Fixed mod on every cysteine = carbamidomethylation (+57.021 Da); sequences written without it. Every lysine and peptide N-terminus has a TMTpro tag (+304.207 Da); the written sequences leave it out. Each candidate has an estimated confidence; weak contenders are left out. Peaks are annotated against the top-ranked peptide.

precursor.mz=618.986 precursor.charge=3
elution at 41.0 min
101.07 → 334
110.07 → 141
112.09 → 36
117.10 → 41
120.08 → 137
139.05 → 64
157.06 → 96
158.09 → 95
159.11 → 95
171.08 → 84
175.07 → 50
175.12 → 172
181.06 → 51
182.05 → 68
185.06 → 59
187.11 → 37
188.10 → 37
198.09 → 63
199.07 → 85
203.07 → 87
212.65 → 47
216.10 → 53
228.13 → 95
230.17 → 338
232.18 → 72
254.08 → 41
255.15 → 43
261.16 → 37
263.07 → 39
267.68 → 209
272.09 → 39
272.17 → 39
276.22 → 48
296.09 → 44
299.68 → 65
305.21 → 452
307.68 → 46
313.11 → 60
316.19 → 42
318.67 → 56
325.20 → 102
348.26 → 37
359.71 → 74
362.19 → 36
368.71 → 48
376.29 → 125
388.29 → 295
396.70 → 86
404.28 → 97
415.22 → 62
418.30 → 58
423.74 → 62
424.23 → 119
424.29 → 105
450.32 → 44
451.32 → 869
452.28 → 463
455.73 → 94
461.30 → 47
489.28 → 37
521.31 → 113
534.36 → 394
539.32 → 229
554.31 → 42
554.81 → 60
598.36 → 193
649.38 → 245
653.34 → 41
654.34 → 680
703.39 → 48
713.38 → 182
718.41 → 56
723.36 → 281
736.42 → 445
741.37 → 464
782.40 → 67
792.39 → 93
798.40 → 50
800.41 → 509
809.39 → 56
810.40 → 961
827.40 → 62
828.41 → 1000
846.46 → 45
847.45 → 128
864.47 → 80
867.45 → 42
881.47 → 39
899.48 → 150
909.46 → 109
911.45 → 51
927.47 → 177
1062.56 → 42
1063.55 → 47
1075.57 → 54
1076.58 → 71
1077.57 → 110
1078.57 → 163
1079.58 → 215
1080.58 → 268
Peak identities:
- Q immonium, 101.07
- F immonium, 120.08
- internal SS-H2O, 157.06
- internal SV-CO, 159.11
- internal SS, 175.07
- internal SD-H2O, 185.06
- internal SV, 187.11
- internal QS-CO, 188.10
- internal QS-H2O, 198.09
- internal SD, 203.07
- internal QS, 216.10
- internal VQ, 228.13
- internal DM[Oxidation], 263.07
- y2-CH4SO++, 267.68
- y2++, 299.68
- tag ion, 305.21
- a1+, 424.29
- y1+, 451.32
- b1+, 452.28
- y5-H2O++, 455.73
- b2-H2O+, 521.31
- y2-CH4SO+, 534.36
- b2+, 539.32
- y2+, 598.36
- y3-CH4SO+, 649.38
- b3+, 654.34
- y3+, 713.38
- b4-H2O+, 723.36
- y4-CH4SO+, 736.42
- b4+, 741.37
- y4-H2O+, 782.40
- y4+, 800.41
- b5-H2O+, 810.40
- b5+, 828.41
- y5-CH4SO+, 864.47
- a6+, 899.48
- b6-H2O+, 909.46
- y5-NH3+, 911.45
- b6+, 927.47
Call: FSDSSVQSDM[Oxidation]K
Conf.: firm
Monoisotopic mass: 1853.9326 Da; Explained intensity: 67%; Bond coverage: 10 of 10; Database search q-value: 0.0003; Neutral mass: 1853.936 Da; Order not fixed by the main ion series: none

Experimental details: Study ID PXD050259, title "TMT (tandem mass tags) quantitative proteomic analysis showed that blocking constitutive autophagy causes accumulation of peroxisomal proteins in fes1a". The specimen is from Arabidopsis thaliana. Conditions of this sample: material: seedlings; medium: MS solid medium. Protein cleavage by trypsin. Setup: Q Exactive HF, HCD.